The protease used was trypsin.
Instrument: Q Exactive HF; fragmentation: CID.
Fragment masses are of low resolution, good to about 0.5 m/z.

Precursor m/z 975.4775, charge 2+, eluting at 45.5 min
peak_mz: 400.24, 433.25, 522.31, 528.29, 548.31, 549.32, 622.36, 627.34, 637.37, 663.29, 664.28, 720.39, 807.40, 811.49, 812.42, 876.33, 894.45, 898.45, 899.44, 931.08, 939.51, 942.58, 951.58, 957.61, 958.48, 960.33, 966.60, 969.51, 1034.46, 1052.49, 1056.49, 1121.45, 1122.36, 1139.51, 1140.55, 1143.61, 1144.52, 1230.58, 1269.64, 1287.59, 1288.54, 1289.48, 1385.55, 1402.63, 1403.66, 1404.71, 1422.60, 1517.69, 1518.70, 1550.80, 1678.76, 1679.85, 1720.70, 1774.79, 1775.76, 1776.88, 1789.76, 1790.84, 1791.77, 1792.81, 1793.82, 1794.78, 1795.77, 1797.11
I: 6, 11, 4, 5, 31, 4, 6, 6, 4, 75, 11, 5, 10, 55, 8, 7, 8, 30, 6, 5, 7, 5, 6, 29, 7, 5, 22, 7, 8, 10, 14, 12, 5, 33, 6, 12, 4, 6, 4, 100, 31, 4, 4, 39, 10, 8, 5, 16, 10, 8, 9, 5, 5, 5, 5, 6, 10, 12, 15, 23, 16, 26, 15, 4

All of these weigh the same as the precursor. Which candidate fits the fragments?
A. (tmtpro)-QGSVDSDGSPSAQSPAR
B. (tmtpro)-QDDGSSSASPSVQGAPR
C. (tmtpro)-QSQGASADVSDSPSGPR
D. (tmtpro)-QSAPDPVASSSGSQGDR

B, (tmtpro)-QDDGSSSASPSVQGAPR.

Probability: 99%
Fragment assignments: 400.24 is y4; 433.25 is b1; 528.29 is y5; 548.31 is b2; 549.32 is b2 M+1; 627.34 is y6; 663.29 is b3; 664.28 is b3 M+1; 720.39 is b4; 807.40 is b5; 811.49 is y8; 812.42 is y8 M+1; 876.33 is b6-H2O; 894.45 is b6; 898.45 is y9; 899.44 is y9 M+1; 951.58 is y10-H2O; 966.60 is precursor-H2O++; 969.51 is y10; 1034.46 is b8-H2O; 1052.49 is b8; 1056.49 is y11; 1121.45 is b9-H2O; 1122.36 is b9-H2O M+1; 1139.51 is b9; 1140.55 is b9 M+1; 1143.61 is y12; 1144.52 is y12 M+1; 1230.58 is y13; 1269.64 is y14-H2O; 1287.59 is y14; 1288.54 is y14 M+1; 1385.55 is y15-NH3; 1402.63 is y15; 1403.66 is y15 M+1; 1422.60 is b12; 1517.69 is y16; 1518.70 is y16 M+1; 1550.80 is b13; 1678.76 is b15; 1679.85 is b15 M+1